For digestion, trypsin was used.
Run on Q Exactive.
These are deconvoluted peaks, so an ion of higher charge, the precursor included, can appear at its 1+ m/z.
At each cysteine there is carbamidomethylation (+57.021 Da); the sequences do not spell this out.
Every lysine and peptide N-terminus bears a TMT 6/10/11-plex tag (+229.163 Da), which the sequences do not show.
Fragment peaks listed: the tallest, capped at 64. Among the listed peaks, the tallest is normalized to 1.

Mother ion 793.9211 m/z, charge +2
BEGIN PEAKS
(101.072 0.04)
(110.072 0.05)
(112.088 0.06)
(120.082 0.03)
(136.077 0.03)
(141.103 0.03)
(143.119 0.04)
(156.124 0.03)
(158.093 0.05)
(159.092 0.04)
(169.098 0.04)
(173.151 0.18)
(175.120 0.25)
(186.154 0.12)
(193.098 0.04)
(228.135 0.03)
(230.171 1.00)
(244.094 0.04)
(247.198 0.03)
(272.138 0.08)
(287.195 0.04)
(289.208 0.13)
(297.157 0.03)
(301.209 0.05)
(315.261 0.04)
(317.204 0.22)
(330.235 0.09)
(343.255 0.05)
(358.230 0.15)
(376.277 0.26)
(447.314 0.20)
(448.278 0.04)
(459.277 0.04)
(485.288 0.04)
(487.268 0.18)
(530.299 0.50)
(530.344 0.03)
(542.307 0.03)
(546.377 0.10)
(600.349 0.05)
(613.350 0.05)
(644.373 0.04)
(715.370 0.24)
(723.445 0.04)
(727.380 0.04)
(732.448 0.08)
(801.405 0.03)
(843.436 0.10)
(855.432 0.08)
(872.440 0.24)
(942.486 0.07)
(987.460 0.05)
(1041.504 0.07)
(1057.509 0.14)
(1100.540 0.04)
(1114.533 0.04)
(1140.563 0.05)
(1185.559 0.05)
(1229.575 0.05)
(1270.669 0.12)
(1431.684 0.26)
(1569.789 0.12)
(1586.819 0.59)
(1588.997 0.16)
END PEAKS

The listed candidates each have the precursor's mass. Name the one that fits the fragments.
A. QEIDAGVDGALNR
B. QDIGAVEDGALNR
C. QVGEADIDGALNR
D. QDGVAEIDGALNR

Best fit: A
Matches (b and y ions) = 7 for A, 3 for B, 3 for C and 3 for D.

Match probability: 0.99
Peak identities:
- 158.093: y1-NH3
- 175.120: y1
- 272.138: y2-NH3
- 330.235: a1
- 358.230: b1
- 459.277: a2
- 487.268: b2
- 530.299: y5
- 600.349: b3
- 715.370: b4
- 727.380: y7-NH3
- 801.405: y8
- 843.436: b6
- 855.432: y9-NH3
- 872.440: y9
- 942.486: b7
- 987.460: y10
- 1057.509: b8
- 1100.540: y11
- 1114.533: b9
- 1586.819: p